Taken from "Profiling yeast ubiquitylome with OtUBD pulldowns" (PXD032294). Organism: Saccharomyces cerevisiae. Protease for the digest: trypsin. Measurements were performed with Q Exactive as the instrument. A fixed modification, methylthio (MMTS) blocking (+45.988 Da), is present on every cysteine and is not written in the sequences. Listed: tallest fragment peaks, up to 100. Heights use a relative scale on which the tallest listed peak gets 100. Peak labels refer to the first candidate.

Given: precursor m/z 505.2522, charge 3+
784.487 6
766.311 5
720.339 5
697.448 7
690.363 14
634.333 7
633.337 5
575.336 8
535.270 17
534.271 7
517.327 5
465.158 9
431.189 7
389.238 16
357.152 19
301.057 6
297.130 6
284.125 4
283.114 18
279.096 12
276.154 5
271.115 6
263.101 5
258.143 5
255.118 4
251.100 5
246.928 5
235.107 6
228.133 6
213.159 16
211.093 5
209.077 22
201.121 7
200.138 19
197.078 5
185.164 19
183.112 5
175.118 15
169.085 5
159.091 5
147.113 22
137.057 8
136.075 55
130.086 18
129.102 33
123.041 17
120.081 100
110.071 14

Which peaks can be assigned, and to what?
147.113	y1
276.154	y2
389.238	y3
575.336	y5
690.363	y6
213.159	b2
129.102	y1-H2O
130.086	y1-NH3
258.143	y2-H2O
185.164	a2
235.107	internal-DF-CO
251.100	internal-YD-CO
263.101	internal-DF
279.096	internal-YD
465.158	internal-YDAD
120.081	immonium F
136.075	immonium Y

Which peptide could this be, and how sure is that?
IVYDADFDSVLEK
Match confidence: very strong

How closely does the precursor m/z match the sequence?
The calculated value is m/z 505.2522, and the resulting error is 0.0 ppm.

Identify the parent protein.
Clustered mitochondria protein 1 (CLU1, Q03690), residues 534 to 546.